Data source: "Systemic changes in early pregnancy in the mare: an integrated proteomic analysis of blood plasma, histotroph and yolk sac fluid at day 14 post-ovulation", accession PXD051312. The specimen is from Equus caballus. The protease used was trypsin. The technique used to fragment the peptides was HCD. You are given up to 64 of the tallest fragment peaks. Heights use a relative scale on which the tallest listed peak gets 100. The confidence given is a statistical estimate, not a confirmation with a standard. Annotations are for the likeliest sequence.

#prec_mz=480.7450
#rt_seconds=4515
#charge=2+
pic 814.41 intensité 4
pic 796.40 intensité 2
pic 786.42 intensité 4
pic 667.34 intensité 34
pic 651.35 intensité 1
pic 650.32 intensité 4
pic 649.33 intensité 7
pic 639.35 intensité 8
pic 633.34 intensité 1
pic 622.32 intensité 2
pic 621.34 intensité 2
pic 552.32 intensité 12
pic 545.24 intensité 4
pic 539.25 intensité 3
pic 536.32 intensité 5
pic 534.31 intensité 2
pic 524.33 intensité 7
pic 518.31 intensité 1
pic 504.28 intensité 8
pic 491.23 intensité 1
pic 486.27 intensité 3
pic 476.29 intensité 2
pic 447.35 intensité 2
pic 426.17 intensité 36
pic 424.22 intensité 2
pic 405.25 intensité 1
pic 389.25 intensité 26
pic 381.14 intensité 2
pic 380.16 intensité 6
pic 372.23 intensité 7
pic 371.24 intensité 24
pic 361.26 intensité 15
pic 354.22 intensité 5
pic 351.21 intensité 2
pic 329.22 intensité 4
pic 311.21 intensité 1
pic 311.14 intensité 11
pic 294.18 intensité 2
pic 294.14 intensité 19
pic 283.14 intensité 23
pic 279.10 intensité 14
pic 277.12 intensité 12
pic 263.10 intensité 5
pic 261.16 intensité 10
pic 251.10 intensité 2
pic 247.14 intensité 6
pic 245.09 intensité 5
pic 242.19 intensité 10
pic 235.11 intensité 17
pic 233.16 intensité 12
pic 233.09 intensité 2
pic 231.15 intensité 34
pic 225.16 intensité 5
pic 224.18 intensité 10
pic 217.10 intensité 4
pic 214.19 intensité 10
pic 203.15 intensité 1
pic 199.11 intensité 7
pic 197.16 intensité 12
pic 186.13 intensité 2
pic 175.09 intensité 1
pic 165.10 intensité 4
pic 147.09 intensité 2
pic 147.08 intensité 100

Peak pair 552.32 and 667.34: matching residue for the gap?
gap=115.02; residue=aspartate (D); residue mass=115.03

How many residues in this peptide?
Number of residues: 7.

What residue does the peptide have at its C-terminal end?
Glutamine (Q)

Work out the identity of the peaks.
147.08 = y1; 214.19 = a2; 224.18 = b2-H2O; 225.16 = b2-NH3; 233.16 = int LF-CO; 235.11 = int DF-CO; 242.19 = b2; 251.10 = int YD-CO; 261.16 = int LF; 263.10 = int DF; 277.12 = y2-NH3; 279.10 = int YD; 283.14 = int FY-CO; 294.14 = y2; 311.14 = int FY; 361.26 = a3; 371.24 = b3-H2O; 372.23 = b3-NH3; 389.25 = b3; 424.22 = int LFY; 426.17 = int FYD; 524.33 = a4; 534.31 = b4-H2O; 539.25 = int LFYD; 552.32 = b4; 639.35 = a5; 649.33 = b5-H2O; 650.32 = b5-NH3; 667.34 = b5; 786.42 = a6; 796.40 = b6-H2O; 814.41 = b6

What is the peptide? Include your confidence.
KLFYDFQ [95%]

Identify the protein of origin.
Tryptophan--tRNA ligase, cytoplasmic (WARS1, A0A9L0R368), residues 460 to 466.

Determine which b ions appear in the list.
b2, b3, b4, b5 and b6.

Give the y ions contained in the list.
y1 and y2.

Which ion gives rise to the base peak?
m/z 147.08 = y1; the last residue (Q), charge 1+.